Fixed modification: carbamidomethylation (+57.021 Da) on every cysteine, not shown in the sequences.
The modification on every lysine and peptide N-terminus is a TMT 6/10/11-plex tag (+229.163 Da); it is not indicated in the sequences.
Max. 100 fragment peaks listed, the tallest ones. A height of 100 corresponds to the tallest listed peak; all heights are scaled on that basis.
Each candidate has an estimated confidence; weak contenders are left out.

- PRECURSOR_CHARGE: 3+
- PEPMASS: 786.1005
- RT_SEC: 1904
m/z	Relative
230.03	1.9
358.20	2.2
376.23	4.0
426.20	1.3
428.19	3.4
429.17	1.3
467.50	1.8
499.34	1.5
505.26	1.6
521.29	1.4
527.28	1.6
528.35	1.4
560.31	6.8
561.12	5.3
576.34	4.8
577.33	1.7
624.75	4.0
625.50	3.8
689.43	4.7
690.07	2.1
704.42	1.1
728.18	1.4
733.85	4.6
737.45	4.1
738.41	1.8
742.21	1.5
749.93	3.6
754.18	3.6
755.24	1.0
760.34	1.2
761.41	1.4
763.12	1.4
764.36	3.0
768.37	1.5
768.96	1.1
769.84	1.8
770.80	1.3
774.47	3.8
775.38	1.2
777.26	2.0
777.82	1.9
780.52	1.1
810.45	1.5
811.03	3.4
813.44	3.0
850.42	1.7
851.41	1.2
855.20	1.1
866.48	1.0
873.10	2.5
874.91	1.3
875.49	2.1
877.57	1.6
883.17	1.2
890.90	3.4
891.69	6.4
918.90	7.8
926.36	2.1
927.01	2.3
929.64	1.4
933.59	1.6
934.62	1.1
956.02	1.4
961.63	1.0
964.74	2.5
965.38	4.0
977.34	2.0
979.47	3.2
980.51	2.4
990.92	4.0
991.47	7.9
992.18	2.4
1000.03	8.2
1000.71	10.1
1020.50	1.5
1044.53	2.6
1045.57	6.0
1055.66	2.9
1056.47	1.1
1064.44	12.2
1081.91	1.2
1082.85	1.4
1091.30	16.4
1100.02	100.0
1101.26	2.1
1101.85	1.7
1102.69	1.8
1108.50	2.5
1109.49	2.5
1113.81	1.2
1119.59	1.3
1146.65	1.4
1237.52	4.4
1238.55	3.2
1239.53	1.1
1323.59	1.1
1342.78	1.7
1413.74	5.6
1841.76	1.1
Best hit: QYSELEEEWKAEK (99%)
Mods: only the fixed ones | Calculated monoisotopic mass: 2355.2567 Da | Precursor mass error: +9.7 ppm | Share of listed intensity explained: 22% | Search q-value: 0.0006 | Measured neutral mass: 2355.280 Da
Annotated peaks:
376.23: y1
560.31: y5²⁺
576.34: y3
577.33: y3 M+1
624.75: y6²⁺
689.43: y7²⁺
737.45: b4
738.41: b4 M+1
754.18: y8²⁺
890.90: b10²⁺
926.36: b11²⁺
979.47: b6
980.51: b6 M+1
1000.03: y12²⁺
1091.30: b7-NH3
1108.50: b7
1237.52: b8
1238.55: b8 M+1

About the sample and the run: Biological source: Escherichia coli. Conditions of this sample: strain: DH5-alpha; material: cell lysate digest; medium: LB broth. Enzyme: trypsin. Fragmentation was carried out by CID, with Orbitrap Fusion as the instrument. The fragment scans are low resolution (about ±0.5 m/z).